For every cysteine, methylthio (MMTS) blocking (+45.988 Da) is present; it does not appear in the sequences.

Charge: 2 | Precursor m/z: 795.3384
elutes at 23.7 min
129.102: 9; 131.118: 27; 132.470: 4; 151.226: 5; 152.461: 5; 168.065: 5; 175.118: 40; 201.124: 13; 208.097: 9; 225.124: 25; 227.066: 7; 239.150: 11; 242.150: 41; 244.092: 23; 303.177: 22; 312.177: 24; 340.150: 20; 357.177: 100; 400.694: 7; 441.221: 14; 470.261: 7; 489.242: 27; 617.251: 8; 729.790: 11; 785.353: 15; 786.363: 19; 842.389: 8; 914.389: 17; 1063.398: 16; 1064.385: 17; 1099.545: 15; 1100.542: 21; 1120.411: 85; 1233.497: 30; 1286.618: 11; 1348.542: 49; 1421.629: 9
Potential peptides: {"LQDIGCENTEEHR": "confident, 99%"}
Molecular formula: C62H100N20O25S2 | Calculated mass: 1588.6610 Da | Precursor mass error: +0.8 ppm | Backbone bonds with an ion: 9 of 12 | Protein match: fructose-bisphosphate aldolase (LOC103518161, A0A3Q0JFN1) | Residues: 44-56 | Species: Diaphorina citri
Peak labels:
| m/z | ion |
|---|---|
| 175.12 | y1 |
| 225.12 | b2-NH3 |
| 242.15 | b2 |
| 244.09 | int. QD |
| 312.18 | y2 |
| 340.15 | b3-NH3 |
| 357.18 | b3 |
| 441.22 | y3 |
| 470.26 | b4 |
| 617.25 | y10²⁺ |
| 729.79 | y12-H2O²⁺ |
| 785.35 | y6 |
| 914.39 | y7 |
| 1063.40 | y8 |
| 1120.41 | y9 |
| 1233.50 | y10 |
| 1348.54 | y11 |

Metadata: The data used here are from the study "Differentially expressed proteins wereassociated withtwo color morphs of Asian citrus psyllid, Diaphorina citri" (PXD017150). In terms of species, the sample is from Diaphorina citri. Proteins were subjected to digestion with trypsin. MS instrument: Q Exactive.